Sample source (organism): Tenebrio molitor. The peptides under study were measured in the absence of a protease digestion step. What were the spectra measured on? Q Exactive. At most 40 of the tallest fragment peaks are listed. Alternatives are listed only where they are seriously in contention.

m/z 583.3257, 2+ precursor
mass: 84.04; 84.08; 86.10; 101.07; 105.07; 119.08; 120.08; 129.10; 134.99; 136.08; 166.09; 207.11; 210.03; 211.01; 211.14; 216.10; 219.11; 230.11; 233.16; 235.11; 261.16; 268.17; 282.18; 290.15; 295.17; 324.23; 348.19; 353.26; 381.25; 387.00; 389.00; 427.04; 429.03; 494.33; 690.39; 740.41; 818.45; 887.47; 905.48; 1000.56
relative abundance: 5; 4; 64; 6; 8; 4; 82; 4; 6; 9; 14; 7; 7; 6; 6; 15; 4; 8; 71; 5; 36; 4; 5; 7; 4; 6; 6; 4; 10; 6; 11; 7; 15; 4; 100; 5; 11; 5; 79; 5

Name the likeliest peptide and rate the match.
FLSQPSRALF
Confidence: 99%

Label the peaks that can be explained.
* 166.09 = y1
* 690.39 = y6
* 818.45 = y7
* 905.48 = y8
* 261.16 = b2
* 348.19 = b3
* 887.47 = b8
* 1000.56 = b9
* 233.16 = a2
* 216.10 = int SQ
* 84.04 = immonium Q-NH3
* 86.10 = immonium L/I
* 101.07 = immonium Q
* 120.08 = immonium F

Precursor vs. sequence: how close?
Expected m/z 583.3218; deviation +6.6 ppm.

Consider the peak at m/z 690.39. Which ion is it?
mz=690.39; ion=y6; description=the last 6 residues (PSRALF), charge 1+

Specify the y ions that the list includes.
y1, y6, y7 and y8.

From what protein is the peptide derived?
glutathione transferase (GSTt1, A0A077D019), residues 9 to 18.